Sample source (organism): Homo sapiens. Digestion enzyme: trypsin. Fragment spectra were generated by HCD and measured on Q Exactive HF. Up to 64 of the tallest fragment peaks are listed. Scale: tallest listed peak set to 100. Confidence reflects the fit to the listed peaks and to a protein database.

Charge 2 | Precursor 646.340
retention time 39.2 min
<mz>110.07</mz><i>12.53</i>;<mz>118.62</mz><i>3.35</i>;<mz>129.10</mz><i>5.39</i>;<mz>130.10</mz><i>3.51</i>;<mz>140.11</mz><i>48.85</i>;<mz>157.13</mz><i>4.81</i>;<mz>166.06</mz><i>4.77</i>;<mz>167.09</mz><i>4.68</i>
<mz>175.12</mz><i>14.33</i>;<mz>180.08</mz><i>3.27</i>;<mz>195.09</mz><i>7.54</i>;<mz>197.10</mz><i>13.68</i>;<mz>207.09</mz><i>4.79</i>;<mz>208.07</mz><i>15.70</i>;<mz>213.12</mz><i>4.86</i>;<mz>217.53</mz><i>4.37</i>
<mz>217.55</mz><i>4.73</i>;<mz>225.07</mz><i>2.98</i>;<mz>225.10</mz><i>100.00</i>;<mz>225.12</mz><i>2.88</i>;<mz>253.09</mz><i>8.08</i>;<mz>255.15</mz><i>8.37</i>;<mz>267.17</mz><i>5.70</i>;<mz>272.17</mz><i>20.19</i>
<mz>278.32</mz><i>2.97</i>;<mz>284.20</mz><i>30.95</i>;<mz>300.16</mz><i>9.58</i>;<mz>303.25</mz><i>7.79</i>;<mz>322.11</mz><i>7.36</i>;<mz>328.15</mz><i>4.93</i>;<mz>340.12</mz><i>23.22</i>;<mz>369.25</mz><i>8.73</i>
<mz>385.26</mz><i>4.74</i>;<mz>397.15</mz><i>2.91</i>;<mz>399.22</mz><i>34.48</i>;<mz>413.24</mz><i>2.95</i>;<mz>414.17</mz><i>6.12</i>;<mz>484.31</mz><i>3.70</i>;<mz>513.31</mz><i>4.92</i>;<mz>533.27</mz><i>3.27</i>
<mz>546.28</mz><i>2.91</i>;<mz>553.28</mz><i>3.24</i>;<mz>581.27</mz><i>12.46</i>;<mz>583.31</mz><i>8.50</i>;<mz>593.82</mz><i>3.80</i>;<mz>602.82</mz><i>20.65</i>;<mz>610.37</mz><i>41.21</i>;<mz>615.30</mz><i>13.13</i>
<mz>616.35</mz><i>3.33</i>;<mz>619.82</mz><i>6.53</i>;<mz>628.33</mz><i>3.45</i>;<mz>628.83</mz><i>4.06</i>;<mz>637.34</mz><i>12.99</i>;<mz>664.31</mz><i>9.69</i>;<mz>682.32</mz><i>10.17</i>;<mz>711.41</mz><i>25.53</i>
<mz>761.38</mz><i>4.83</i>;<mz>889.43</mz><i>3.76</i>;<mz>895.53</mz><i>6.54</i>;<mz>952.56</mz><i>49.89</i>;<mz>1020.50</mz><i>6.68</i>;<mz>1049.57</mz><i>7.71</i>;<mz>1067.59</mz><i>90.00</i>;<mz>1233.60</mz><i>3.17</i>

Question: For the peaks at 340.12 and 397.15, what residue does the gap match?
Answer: The residue mass of glycine (G) is 57.02, which matches the gap of 57.03.

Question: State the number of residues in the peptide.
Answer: 11 residues.

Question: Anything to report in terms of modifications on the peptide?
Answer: Yes (propionylation on K5).

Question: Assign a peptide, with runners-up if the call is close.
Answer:
1. SHDGK(prop)TPQLPR 0.90

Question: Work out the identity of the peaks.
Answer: 175.12 y1 +R | 272.17 y2 +P | 385.26 y3 +L | 513.31 y4 +Q | 610.37 y5 +P | 711.41 y6 +T | 895.53 y7 +K(prop) | 952.56 y8 +G | 1067.59 y9 +D | 602.82 y10 2+ +H | 225.10 b2 +SH | 340.12 b3 +D | 397.15 b4 +G | 581.27 b5 +K(prop) | 682.32 b6 +T | 255.15 y2-NH3 | 1049.57 y9-H2O | 593.82 y10-H2O 2+ | 207.09 b2-H2O | 322.11 b3-H2O | 664.31 b6-H2O | 197.10 a2 | 553.28 a5 | 637.34 prec-H2O 2+ | 253.09 internal-HD | 110.07 immonium H

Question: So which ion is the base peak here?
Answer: Assignment for m/z 225.10: b2, i.e. the first 2 residues (SH), charge 1+.

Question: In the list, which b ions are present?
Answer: b2, b3, b4, b5 and b6.